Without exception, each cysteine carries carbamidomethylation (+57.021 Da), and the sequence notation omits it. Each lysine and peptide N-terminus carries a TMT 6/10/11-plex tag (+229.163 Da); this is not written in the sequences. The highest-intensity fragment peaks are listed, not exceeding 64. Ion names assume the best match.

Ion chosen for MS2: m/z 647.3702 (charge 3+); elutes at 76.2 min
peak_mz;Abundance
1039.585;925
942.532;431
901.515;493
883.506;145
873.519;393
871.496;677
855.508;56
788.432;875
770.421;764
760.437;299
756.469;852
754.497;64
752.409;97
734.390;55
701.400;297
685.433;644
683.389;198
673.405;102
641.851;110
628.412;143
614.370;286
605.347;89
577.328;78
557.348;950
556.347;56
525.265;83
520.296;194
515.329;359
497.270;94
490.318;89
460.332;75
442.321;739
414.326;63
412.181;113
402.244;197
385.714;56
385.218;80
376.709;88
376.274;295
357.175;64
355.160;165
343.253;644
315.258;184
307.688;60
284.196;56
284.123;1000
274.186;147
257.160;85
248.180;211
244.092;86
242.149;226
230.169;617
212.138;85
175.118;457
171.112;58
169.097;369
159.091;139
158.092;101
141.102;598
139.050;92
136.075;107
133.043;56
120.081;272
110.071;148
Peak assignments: y1 +R 175.118; y2 +V 274.186; y3 +Q 402.244; y4 +L 515.329; y5 +L 628.412; y6 +G 685.433; y7 +A 756.469; y8 +D 871.496; y9 +A 942.532; y10 +P 1039.585; y10 2+ 520.296; b1 +L 343.253; b2 +V 442.321; b3 +N[Deamidated] 557.348; b4 +G 614.370; b5 +S 701.400; b6 +S 788.432; b7 +L 901.515; y1-NH3 158.092; y2-NH3 257.160; y3-NH3 385.218; b5-H2O 683.389; b6-H2O 770.421; b7-H2O 883.506; a1 315.258; a2 414.326; a5 673.405; a6 760.437; a7 873.519; internal-PA-CO 141.102; internal-PA 169.097; internal-GL 171.112; internal-LQ 242.149; internal-DAG 244.092; internal-PAD 284.123; internal-GLL 284.196; internal-PADA 355.160; internal-DAGL 357.175; internal-PADAG 412.181; internal-PADAGL 525.265; cleaved tag 230.169
Proposed peptide: LVN[Deamidated]GSSLPADAGLLQVR - 99%
Modifications: deamidation on N3
Bonds covered: 16 of 16
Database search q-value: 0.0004
Source protein: Protein THEMIS (Themis, Q8BGW0)
Position in protein: 515-531
Residues whose order the peaks leave open: none

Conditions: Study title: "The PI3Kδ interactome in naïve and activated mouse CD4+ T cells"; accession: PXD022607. The biological material was derived from Mus musculus. Sample details: material: CD4+ T cell blasts; extract: streptavidin affinity purification; mixed: p110δ-AviTag vs control pull-down, unstimulated vs TCR-stimulated. The digesting enzyme was trypsin. Fragmentation by HCD; spectra measured on Q Exactive Plus.